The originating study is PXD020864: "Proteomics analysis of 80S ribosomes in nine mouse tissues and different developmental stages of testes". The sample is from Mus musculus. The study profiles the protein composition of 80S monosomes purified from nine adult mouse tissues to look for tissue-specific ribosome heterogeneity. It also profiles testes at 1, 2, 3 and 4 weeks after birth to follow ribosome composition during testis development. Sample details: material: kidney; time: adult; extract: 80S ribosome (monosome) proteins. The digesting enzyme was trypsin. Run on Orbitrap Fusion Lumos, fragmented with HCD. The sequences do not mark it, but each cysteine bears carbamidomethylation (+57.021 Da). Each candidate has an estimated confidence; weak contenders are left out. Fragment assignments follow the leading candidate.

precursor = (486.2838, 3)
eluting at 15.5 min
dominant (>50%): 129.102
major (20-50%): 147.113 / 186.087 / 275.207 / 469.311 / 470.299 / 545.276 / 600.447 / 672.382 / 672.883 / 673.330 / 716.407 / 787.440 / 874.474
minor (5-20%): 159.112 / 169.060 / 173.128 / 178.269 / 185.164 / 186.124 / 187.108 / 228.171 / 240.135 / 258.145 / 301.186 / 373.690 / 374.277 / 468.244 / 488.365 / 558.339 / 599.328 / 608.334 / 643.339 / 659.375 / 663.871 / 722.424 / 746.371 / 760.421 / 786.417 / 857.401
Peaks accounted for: 147.113 -> y1 +K, 275.207 -> y2 +K, 374.277 -> y3 +V, 600.447 -> y5 +LI, 608.334 -> y10^2, 672.382 -> y11^2 +K, 857.401 -> b7, 129.102 -> y1-18, 599.328 -> y10-18^2, 663.871 -> y11-17^2, 672.883 -> y11^2 M+1
Sequence: IKEEDNQLIVKK [99%]
Mods: none
Calculated mass: 1455.8297 Da
Precursor error: -0.1 ppm
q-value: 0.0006
Residues whose order the peaks leave open: E3-Q7